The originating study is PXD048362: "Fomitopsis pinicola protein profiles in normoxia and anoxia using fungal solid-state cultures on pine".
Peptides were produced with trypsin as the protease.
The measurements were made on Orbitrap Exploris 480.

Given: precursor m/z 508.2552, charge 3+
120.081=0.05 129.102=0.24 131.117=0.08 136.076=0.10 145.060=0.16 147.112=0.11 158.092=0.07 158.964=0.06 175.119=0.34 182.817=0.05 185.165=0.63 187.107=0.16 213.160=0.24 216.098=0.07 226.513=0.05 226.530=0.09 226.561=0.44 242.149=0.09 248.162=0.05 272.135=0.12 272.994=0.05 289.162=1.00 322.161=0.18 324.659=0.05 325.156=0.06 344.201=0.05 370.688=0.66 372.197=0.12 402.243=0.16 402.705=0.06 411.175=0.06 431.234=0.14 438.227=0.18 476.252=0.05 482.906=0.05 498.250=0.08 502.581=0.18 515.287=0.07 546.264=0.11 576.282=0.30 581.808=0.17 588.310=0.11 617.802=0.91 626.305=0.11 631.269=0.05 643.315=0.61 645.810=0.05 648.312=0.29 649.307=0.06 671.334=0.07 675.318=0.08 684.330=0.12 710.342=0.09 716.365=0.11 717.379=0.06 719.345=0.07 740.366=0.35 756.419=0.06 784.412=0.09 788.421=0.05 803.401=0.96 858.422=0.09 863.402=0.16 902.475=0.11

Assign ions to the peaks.
175.119 y1 | 289.162 y2 | 648.312 y5 | 324.659 y5(2+) | 402.705 y6(2+) | 576.282 y9(2+) | 145.060 b2 | 216.098 b3 | 372.197 b4 | 719.345 b7 | 438.227 b8(2+) | 617.802 b11(2+) | 158.092 y1-NH3 | 272.135 y2-NH3 | 858.422 b8-NH3 | 344.201 a4 | 502.581 precursor-NH3(3+) | 120.081 imm F | 136.076 imm Y

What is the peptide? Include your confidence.
SGARPSYRPFDNR - 0.99

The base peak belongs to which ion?
The ion y2 accounts for m/z 289.162: the last 2 residues (NR), charge 1+.

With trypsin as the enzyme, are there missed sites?
None.

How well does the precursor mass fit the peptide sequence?
Calc. m/z 508.2552, error +0.1 ppm.